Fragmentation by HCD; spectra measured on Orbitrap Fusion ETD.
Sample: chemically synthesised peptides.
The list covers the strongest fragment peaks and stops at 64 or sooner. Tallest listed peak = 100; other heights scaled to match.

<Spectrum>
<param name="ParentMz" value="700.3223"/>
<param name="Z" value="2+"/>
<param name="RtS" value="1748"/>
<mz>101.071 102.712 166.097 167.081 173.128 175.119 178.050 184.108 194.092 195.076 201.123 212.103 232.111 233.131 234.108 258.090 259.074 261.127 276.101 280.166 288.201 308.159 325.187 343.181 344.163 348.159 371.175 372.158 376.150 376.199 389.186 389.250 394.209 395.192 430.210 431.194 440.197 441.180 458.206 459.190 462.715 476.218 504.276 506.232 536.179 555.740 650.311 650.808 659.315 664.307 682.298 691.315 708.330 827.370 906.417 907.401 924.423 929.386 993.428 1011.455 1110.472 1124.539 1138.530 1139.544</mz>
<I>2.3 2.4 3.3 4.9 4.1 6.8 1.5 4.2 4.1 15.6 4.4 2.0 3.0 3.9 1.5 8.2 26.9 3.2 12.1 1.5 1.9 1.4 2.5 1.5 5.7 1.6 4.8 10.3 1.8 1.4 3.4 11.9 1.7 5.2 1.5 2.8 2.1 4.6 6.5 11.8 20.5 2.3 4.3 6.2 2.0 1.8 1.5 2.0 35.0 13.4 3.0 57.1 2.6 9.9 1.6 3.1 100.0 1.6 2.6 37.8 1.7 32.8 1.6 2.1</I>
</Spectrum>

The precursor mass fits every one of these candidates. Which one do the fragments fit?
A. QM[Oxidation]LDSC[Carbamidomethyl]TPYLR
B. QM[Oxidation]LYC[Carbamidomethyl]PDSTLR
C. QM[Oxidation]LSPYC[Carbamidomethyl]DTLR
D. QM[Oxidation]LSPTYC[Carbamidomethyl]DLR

C; QM[Oxidation]LSPYC[Carbamidomethyl]DTLR.

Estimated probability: 99%
Interpreted peaks: y1 (175.119) | y2 (288.201) | y3 (389.250) | y4 (504.276) | y5 (664.307) | y6 (827.370) | y7 (924.423) | y7++ (462.715) | y8 (1011.455) | y8++ (506.232) | y9 (1124.539) | b2 (276.101) | b3 (389.186) | b4 (476.218) | y7-H2O (906.417) | y7-NH3 (907.401) | b2-CH4SO (212.103) | b2-H2O (258.090) | b2-NH3 (259.074) | b3-CH4SO (325.187) | b3-H2O (371.175) | b3-NH3 (372.158) | b4-H2O (458.206) | b4-NH3 (459.190) | a1 (101.071) | prec-H2O++ (691.315) | int LS-CO (173.128) | int LS (201.123) | int M[Oxidation]L-CO (233.131) | int M[Oxidation]L (261.127) | int M[Oxidation]LS (348.159) | int PYC[Carbamidomethyl]D (536.179)